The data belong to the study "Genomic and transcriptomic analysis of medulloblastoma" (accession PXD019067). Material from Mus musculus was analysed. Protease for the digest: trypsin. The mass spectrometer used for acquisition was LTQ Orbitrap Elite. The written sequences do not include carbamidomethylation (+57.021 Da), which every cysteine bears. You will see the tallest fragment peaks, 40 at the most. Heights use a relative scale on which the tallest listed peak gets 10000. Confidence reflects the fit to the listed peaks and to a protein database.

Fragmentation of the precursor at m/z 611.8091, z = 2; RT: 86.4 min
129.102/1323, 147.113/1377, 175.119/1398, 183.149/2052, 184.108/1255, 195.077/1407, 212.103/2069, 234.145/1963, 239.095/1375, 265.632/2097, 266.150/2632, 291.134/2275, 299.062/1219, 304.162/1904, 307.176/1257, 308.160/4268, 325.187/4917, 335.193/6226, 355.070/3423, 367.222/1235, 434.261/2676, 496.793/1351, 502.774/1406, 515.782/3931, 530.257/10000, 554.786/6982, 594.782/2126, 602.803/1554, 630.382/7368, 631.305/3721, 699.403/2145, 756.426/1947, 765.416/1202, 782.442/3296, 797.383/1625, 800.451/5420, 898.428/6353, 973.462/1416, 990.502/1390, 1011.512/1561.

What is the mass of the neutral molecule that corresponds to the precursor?
1221.604 Da, i.e. (m/z − 1.00728) × 2.

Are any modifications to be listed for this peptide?
Yes, the peptide carries phosphorylation on S5.

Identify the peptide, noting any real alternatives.
1. NPITS(+79.97)PVVTSK	0.99

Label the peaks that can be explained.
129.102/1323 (y1-H2O), 147.113/1377 (y1), 175.119/1398 (unassigned), 183.149/2052 (unassigned), 184.108/1255 (a2), 195.077/1407 (b2-NH3), 212.103/2069 (b2), 234.145/1963 (y2), 239.095/1375 (unassigned), 265.632/2097 (unassigned), 266.150/2632 (unassigned), 291.134/2275 (unassigned), 299.062/1219 (unassigned), 304.162/1904 (unassigned), 307.176/1257 (b3-H2O), 308.160/4268 (b3-NH3), 325.187/4917 (b3), 335.193/6226 (y3), 355.070/3423 (unassigned), 367.222/1235 (unassigned), 434.261/2676 (y4), 496.793/1351 (unassigned), 502.774/1406 (unassigned), 515.782/3931 (unassigned), 530.257/10000 (unassigned), 554.786/6982 (y10^2), 594.782/2126 (unassigned), 602.803/1554 (prec-H2O^2), 630.382/7368 (y6), 631.305/3721 (unassigned), 699.403/2145 (y7-H3PO4), 756.426/1947 (unassigned), 765.416/1202 (unassigned), 782.442/3296 (unassigned), 797.383/1625 (y7), 800.451/5420 (y8-H3PO4), 898.428/6353 (y8), 973.462/1416 (unassigned), 990.502/1390 (unassigned), 1011.512/1561 (y9).

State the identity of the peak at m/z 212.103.
m/z 212.103 is labelled b2, which refers to the first 2 residues (NP), charge 1+.

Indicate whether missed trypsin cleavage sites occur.
No site was missed.

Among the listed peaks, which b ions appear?
b2 and b3.